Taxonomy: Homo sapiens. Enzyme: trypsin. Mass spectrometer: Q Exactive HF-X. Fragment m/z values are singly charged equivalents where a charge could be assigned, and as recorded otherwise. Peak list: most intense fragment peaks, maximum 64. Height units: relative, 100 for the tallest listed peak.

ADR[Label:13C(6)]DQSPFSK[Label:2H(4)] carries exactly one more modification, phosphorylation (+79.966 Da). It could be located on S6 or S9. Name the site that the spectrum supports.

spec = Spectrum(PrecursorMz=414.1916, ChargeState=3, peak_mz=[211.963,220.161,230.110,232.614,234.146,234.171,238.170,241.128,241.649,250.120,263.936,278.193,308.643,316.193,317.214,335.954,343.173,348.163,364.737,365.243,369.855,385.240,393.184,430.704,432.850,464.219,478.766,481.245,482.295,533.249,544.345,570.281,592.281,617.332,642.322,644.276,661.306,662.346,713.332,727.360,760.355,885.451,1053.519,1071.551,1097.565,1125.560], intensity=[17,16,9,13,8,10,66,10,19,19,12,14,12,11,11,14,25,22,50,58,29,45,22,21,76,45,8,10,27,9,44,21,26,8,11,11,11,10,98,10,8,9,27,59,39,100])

S6 is the modified position, so the peptide reads ADR[Label:13C(6)]DQS[Phospho]PFSK[Label:2H(4)]. Supporting ion data: y2 at 238.170, y3 at 385.240 and y4 at 482.295. Fit: S6, not S9.

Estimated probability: 99%
Peaks accounted for:
  220.16 y2-H2O
  232.61 b4 2+
  238.17 y2
  241.65 y4 2+
  385.24 y3
  393.18 int(DR[Label:13C(6)]D)
  464.22 b4
  478.77 y8-H3PO4 2+
  482.30 y4
  592.28 b5
  661.31 b6-H3PO4
  1071.55 y9-H3PO4